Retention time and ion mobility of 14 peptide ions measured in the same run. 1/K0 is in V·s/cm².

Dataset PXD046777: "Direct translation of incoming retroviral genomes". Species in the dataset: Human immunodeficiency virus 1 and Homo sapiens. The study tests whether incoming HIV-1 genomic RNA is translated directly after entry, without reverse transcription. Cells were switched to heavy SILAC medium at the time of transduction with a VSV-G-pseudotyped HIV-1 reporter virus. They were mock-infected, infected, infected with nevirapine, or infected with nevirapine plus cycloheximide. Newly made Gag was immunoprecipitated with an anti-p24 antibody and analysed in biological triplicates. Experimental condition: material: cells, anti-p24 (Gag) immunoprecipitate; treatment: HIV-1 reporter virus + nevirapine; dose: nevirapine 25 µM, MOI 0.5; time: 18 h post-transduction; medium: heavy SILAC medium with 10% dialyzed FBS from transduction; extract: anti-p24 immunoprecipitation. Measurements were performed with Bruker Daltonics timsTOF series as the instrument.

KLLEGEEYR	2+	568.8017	8.3	0.928
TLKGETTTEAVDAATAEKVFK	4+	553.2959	18.7	0.882
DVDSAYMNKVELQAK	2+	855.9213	17.9	1.141
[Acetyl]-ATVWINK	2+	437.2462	22.2	0.760
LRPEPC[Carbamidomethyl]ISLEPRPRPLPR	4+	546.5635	15.1	0.909
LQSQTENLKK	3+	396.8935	4.5	0.700
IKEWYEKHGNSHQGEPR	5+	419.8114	4.8	0.756
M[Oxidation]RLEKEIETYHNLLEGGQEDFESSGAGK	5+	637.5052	24.2	0.935
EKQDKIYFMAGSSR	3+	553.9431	11.8	0.809
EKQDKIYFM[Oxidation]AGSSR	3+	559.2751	7.9	0.806
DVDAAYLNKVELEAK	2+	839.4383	22.4	1.125
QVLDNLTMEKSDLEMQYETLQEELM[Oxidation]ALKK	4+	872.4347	37.2	1.072
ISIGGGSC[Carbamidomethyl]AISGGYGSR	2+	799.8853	17.3	1.043
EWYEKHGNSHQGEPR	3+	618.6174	4.7	0.881